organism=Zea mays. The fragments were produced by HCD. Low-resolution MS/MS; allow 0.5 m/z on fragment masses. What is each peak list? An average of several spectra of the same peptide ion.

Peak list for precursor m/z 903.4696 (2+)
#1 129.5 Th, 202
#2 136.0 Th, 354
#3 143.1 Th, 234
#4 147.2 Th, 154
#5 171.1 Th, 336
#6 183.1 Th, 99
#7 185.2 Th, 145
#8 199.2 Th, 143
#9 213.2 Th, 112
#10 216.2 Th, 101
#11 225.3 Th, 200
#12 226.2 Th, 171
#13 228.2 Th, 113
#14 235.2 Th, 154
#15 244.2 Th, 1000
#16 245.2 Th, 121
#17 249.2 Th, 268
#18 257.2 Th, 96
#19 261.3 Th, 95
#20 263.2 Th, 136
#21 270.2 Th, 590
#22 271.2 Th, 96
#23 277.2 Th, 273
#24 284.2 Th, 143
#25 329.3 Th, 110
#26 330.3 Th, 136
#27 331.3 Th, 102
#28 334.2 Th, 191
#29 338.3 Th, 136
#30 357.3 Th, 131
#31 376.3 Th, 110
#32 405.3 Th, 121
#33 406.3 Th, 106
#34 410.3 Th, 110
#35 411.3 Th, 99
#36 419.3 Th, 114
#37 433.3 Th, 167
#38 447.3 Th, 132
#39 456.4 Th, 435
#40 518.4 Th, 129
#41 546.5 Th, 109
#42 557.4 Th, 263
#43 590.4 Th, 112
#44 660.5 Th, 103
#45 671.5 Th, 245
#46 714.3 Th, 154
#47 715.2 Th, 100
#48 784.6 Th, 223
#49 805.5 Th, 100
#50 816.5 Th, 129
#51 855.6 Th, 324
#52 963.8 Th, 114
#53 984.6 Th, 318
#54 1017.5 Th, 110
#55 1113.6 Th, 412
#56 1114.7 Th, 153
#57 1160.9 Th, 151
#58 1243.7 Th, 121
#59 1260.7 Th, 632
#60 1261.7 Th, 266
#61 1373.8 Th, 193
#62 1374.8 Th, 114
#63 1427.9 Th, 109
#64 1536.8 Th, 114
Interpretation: GLVYLFEEALNTPDPK
Confidence: confident
PTMs: none; Chemical formula: C84H128N18O26; Monoisotopic mass: 1804.9247 Da; Matched intensity: 57%; Cleavages seen: 13 of 15; Residues whose order the peaks leave open: G1-L2, P13-D14
Peak labels: 244.2: y2; 1260.7: y11; 270.2: b3; 456.4: y4; 1113.6: y10; 136.0: imm Y; 171.1: b2; 855.6: y8; 984.6: y9; 1261.7: y11 M+1; 557.4: y5; 671.5: y6; 143.1: a2; 784.6: y7; 1373.8: y12; 433.3: b4; 147.2: y1; 1114.7: y10 M+1; 518.4: a5; 405.3: a4; 1243.7: y11-NH3; 1536.8: y13; 1374.8: y12 M+1; 546.5: b5